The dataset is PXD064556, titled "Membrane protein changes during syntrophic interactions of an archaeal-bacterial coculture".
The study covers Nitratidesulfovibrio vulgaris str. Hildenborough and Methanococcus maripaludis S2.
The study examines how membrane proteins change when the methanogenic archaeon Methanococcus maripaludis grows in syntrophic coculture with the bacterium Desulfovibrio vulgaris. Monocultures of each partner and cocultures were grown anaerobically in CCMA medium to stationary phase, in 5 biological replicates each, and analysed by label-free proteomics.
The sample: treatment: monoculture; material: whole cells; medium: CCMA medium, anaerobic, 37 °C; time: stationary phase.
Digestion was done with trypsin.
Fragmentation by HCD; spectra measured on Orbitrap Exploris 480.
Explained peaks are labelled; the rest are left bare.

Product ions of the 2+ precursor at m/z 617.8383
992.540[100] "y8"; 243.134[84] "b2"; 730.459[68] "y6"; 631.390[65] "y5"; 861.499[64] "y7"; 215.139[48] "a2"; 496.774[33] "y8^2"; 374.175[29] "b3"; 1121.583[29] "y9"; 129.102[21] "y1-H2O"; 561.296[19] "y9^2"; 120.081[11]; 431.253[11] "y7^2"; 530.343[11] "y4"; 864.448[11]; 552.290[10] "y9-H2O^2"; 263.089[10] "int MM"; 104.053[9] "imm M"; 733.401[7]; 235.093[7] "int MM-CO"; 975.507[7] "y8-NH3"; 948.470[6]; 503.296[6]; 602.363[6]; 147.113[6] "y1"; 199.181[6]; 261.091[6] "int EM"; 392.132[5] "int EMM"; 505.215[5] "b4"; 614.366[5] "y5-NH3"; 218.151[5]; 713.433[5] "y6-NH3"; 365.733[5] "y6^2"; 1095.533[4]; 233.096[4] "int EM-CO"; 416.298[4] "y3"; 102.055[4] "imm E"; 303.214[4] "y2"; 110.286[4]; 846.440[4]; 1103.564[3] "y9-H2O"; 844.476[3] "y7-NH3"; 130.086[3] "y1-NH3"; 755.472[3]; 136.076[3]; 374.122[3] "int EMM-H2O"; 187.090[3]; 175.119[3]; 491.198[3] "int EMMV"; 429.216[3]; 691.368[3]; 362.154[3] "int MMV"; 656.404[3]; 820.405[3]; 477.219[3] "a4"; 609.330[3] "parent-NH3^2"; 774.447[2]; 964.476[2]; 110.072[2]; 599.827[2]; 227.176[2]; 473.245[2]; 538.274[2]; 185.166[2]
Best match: IEMMVTNLRK (0.99)
Modifications: none; Error: +3.8 ppm; Share of listed intensity explained: 86%; Cleavages seen: 9 of 9; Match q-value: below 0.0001; Taxon: Methanococcus maripaludis; Observed mass: 1233.662 Da; Order taken from the database: none
Probably co-isolated: KLIEATVFGAETKEDAK, charge 3, m/z 617.34; its peaks: y2 (218.151); b6 (656.404); y6 (691.368); b7 (755.472); y7 (820.405); y9 (948.470); y10 (1095.533)